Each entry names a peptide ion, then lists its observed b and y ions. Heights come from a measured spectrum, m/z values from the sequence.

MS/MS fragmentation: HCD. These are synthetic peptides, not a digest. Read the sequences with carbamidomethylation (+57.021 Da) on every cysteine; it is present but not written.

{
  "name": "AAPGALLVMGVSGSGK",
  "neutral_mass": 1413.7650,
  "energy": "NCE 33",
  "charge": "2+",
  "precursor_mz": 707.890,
  "data": [[821.419,100,"y9"],[636.853,94,"y14++"],[722.350,92,"y8"],[934.503,74,"y10"],[591.310,67,"y7"],[435.220,44,"y5"],[1047.587,31,"y11"],[1175.645,20,"y13"],[348.188,18,"y4"],[368.193,15,"b5"],[481.277,15,"b6"],[1118.624,12,"y12"],[297.156,11,"b4"],[534.288,11,"y6"],[291.166,10,"y3"],[204.134,9,"y2"],[594.361,9,"b7"],[1272.698,9,"y14"],[147.113,7,"y1"],[143.081,6,"b2"],[693.429,4,"b8"],[240.134,1,"b3"],[824.470,1,"b9"]]
}

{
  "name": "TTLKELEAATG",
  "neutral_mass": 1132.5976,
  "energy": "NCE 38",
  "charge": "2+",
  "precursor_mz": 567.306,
  "data": [[177.087,100,"y2"],[203.103,26,"b2"],[815.451,21,"b7"],[886.488,19,"b8"],[573.324,18,"b5"],[686.408,12,"b6"],[957.525,6,"b9"],[408.229,5,"b7++"],[444.282,5,"b4"],[248.124,3,"y3"],[316.187,3,"b3"],[479.266,3,"b9++"]]
}

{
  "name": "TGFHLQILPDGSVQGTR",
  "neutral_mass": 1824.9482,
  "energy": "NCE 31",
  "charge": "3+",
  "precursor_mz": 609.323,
  "data": [[916.448,100,"y9"],[797.430,63,"b7"],[684.346,43,"b6"],[458.728,39,"y9++"],[704.369,32,"y7"],[819.396,27,"y8"],[910.515,21,"b8"],[461.247,13,"y4"],[556.288,9,"b5"],[333.188,7,"y3"],[560.315,6,"y5"],[342.677,5,"b6++"],[399.219,4,"b7++"],[647.347,4,"y6"],[443.204,3,"b4"],[515.270,2,"y10++"],[175.119,1,"y1"]]
}

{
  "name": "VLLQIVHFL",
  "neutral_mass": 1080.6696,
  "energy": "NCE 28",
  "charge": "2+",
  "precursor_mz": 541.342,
  "data": [[869.524,100,"y7"],[213.160,81,"b2"],[756.440,46,"y6"],[416.229,38,"y3"],[628.382,38,"y5"],[515.298,22,"y4"],[435.266,20,"y7++"],[982.608,16,"y8"],[326.244,10,"b3"],[454.302,9,"b4"],[279.170,6,"y2"],[378.724,5,"y6++"],[491.808,4,"y8++"],[567.386,4,"b5"],[803.514,3,"b7"],[402.261,2,"b7++"],[666.455,2,"b6"]]
}

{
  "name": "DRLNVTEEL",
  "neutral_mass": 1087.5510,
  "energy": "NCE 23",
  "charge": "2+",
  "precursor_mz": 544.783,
  "data": [[828.421,100,"b7"],[957.464,79,"b8"],[598.331,45,"b5"],[699.378,40,"b6"],[132.102,35,"y1"],[261.145,21,"y2"],[479.235,16,"b8++"],[491.235,10,"y4"],[414.714,7,"b7++"],[499.262,6,"b4"],[350.193,5,"b6++"],[390.187,5,"y3"]]
}

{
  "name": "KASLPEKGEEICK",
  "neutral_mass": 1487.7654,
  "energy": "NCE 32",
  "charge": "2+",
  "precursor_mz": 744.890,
  "data": [[1089.525,100,"y9"],[307.143,49,"y2"],[400.255,25,"b4"],[1182.636,21,"b11"],[147.113,19,"y1"],[680.842,17,"y12++"],[735.334,17,"y6"],[420.228,16,"y3"],[200.139,14,"b2"],[549.270,14,"y4"],[1289.641,13,"y11"],[1360.678,13,"y12"],[645.324,12,"y11++"],[1069.552,12,"b10"],[863.429,11,"y7"]]
}

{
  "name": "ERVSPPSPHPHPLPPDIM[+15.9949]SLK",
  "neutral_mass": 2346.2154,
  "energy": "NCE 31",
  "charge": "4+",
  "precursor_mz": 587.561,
  "data": [[458.744,100,"y8++"],[611.310,94,"b11++"],[716.378,52,"b13++"],[916.481,35,"y8"],[819.428,30,"y7"],[494.264,15,"y4"],[987.501,15,"b9"],[659.836,13,"b12++"],[410.218,10,"y7++"],[472.251,9,"b4"],[753.389,8,"b7"],[147.113,5,"y1"],[722.375,5,"y6"],[285.156,4,"b5++"],[607.348,4,"y5"],[407.876,3,"b11+++"],[454.248,3,"y12+++"],[477.921,3,"b13+++"],[542.780,3,"b10++"],[797.924,3,"y14++"],[333.682,2,"b6++"],[347.229,2,"y3"],[377.198,2,"b7++"],[870.944,2,"b16++"],[1126.618,2,"y10"]]
}

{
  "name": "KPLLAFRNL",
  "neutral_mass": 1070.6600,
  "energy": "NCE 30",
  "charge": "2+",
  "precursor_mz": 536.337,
  "data": [[943.572,100,"y8"],[733.436,57,"y6"],[472.290,56,"y8++"],[846.520,48,"y7"],[620.352,47,"y5"],[226.155,20,"b2"],[549.314,18,"y4"],[339.239,15,"b3"],[452.323,13,"b4"],[470.790,8,"b8++"],[523.360,5,"b5"],[402.246,3,"y3"],[413.769,3,"b7++"],[246.145,2,"y2"],[670.429,2,"b6"],[132.102,1,"y1"]]
}

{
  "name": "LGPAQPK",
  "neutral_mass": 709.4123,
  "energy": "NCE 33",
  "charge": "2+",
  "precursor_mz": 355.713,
  "data": [[244.166,100,"y2"],[270.661,90,"y5++"],[597.336,70,"y6"],[443.261,52,"y4"],[540.314,39,"y5"],[171.113,18,"b2"],[147.113,15,"y1"],[372.224,14,"y3"],[299.171,4,"y6++"],[268.166,1,"b3"]]
}

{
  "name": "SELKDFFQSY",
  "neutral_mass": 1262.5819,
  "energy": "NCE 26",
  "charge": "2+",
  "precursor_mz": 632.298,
  "data": [[269.113,100,"y2"],[182.081,48,"y1"],[995.483,47,"b8"],[217.082,39,"b2"],[867.425,37,"b7"],[1047.515,21,"y8"],[720.356,20,"b6"],[498.245,19,"b8++"],[541.761,16,"b9++"],[1082.515,15,"b9"],[397.172,10,"y3"],[934.430,10,"y7"],[330.166,7,"b3"],[573.288,7,"b5"],[434.216,4,"b7++"],[458.261,3,"b4"],[524.261,3,"y8++"],[544.240,3,"y4"]]
}

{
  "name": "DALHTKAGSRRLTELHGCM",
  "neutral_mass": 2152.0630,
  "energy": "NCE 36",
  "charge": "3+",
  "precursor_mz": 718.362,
  "data": [[858.935,100,"y15++"],[927.465,64,"y16++"],[187.071,46,"b2"],[768.916,40,"b14++"],[808.411,38,"y14++"],[310.089,35,"y2"],[437.214,27,"b4"],[504.169,25,"y4"],[744.364,21,"y13++"],[825.458,20,"b15++"],[893.987,20,"b16++"],[922.498,18,"b17++"],[150.058,16,"y1"],[538.262,12,"b5"],[984.007,12,"y17++"],[597.329,11,"b11++"],[653.871,9,"b12++"],[794.416,9,"b8"],[617.253,8,"y5"],[704.394,8,"b13++"],[367.110,7,"y3"],[300.155,6,"b3"],[708.845,6,"y12++"]]
}